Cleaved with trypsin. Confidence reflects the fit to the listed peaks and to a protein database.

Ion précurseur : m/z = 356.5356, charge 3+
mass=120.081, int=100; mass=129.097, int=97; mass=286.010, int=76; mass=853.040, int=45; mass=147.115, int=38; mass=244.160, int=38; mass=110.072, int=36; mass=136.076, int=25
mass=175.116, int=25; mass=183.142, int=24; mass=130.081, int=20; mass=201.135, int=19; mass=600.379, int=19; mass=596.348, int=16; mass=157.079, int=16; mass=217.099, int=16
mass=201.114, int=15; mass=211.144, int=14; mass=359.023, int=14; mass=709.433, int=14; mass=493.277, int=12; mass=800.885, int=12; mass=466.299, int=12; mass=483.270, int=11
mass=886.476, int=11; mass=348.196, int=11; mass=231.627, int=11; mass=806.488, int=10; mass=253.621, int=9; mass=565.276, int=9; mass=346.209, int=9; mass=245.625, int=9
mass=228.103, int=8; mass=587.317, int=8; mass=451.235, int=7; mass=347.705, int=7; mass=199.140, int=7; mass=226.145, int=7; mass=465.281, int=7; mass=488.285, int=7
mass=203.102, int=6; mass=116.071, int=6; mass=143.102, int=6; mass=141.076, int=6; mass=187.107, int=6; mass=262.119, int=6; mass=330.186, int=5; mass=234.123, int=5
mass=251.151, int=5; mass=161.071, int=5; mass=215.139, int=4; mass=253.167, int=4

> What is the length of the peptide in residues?
The peptide is 10 residues long.

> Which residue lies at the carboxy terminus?
Lysine (K).

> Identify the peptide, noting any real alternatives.
FNPLLHAGAK [high]

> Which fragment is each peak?
110.07 imm. H, 120.08 imm. F, 147.12 y1, 234.12 a2, 262.12 b2, 346.21 y4, 483.27 y5, 596.35 y6, 709.43 y7, 806.49 y8